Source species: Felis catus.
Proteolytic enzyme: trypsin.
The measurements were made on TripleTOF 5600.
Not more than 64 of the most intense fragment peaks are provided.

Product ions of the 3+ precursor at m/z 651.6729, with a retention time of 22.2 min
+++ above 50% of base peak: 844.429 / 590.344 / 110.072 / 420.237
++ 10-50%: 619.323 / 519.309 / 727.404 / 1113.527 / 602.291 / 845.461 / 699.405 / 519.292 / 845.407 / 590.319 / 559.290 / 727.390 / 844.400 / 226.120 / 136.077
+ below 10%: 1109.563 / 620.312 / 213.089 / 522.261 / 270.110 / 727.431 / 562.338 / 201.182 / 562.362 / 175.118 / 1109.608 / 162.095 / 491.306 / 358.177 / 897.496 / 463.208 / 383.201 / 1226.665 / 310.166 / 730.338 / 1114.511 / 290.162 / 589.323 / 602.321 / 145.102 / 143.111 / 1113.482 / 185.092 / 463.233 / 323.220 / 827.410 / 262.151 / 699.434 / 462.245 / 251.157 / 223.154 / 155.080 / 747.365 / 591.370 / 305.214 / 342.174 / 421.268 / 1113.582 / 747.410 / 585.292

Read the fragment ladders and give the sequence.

Neutral mass 1951.997 Da (precursor m/z 651.6729, 3+).

Reading the y ions from the C-terminus, with water plus a proton (19.018) as the start:
y1 175.118: +156.100 = R
y2 262.151: +87.033 = S
y4 522.261: +260.110 = a gap that may be L/I + M(+15.99), or P + Y (this step gives no order)
y5 619.323: +97.062 = P
y6 747.365: +128.042 = Q
y7 844.429: +97.064 = P
y? 1113.527: +269.098 = a stretch that the mass alone does not identify
Gap between the last y ion and the whole peptide (MH+): 839.48 = a stretch that the mass alone does not identify

b ladder as read from the N-terminus, with a proton (1.007) as the base:
b1 420.237: +419.230 = D with the terminal +304.21
b2 519.309: +99.072 = V
b3 590.344: +71.035 = A
b4 727.404: +137.060 = H
b6 897.496: +170.092 = a gap that may be A + V, or G + L/I (this step gives no order)

Joining the ladders at b 727.404 and y 1113.527: 113.08 = L/I
Joining the ladders at b 897.496 and y 1113.527: 57.01 = G
Joining the ladders at b 897.496 and y 844.429: 212.09 = a gap that may be D + P (this step gives no order)

These singly charged ions give only part of the sequence: (itraq8)-DVAHLG(212.09 Da)PQP(260.110 Da)SR. Mass does not tell L from I, so L stands for either.

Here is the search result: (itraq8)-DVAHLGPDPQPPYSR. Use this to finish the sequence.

The gap of 212.09 is PD, calculated 212.080.
The gap of 260.110 is PY, calculated 260.116.
Peptide mass: 1952.006 Da (calculated).

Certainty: very strong, 99%
Fragment annotation:
- y(7)+, 844.43
- b(3)+, 590.34
- imm(H), 110.07
- b(1)+, 420.24
- y(5)+, 619.32
- b(2)+, 519.31
- b(4)+, 727.40
- y(10)+, 1113.53
- y(5)-NH3+, 602.29
- a(4)+, 699.41
- internal PQ, 226.12
- imm(Y), 136.08
- internal PD, 213.09
- y(4)+, 522.26
- internal GPD, 270.11
- y(1)+, 175.12
- b(8)+, 1109.61
- a(2)+, 491.31
- internal PPY, 358.18
- b(6)+, 897.50
- y(5)++, 310.17
- y(6)-NH3+, 730.34
- internal PD-CO, 185.09
- y(7)-NH3+, 827.41
- y(2)+, 262.15
- internal GP, 155.08
- y(6)+, 747.37
- tag ion, 305.21